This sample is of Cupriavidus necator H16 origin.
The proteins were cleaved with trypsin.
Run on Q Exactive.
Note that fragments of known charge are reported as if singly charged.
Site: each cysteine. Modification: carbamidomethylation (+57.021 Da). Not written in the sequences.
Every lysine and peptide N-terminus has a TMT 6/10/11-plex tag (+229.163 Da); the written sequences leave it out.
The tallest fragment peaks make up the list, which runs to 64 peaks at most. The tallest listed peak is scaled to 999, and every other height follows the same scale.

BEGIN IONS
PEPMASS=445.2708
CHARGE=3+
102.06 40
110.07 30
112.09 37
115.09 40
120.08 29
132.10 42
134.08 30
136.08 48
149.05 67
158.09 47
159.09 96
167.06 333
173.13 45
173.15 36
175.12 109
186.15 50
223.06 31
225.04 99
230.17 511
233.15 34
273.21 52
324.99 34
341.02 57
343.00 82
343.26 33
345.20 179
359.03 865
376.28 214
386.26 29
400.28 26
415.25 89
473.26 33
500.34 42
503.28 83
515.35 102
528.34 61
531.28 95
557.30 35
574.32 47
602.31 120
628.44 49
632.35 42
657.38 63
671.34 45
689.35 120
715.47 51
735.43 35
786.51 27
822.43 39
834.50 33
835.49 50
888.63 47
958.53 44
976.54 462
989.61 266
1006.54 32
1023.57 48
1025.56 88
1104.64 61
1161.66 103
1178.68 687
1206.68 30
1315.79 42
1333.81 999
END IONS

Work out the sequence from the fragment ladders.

Precursor: m/z 445.2708; charge: 3+; neutral mass: 1332.791 Da.

b ions, from the N-terminus, starting at a proton (1.007):
b1 345.20: +344.19 = D with the terminal +229.16
b2 531.28: +186.08 = W
b3 602.31: +71.03 = A
b4 689.35: +87.04 = S
b6 958.53: +269.18 = a mass that would fit L/I + R
MH+ less water exceeds the last b ion by 357.26, corresponding to K(+229.16)

Together the steps give DWAS<gap 269.18>K, with each open stretch written as its mass.

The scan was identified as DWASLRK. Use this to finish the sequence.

The gap of 269.18 is LR, calculated 269.185.
Total: 1332.792 Da calculated, 1332.791 Da from the precursor.

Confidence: 0.98
Explained peaks: {"p": 1333.81, "intact tag": 230.17, "y6": 989.61, "y1": 376.28, "b1": 345.20, "b3": 602.31, "b4": 689.35, "y2-17": 515.35, "imm. W": 159.09, "b2": 531.28, "a2": 503.28, "y4-17": 715.47, "y3-17": 628.44, "a3": 574.32, "b4-18": 671.34, "b6": 958.53, "imm. R-17": 112.09, "y5-17": 786.51}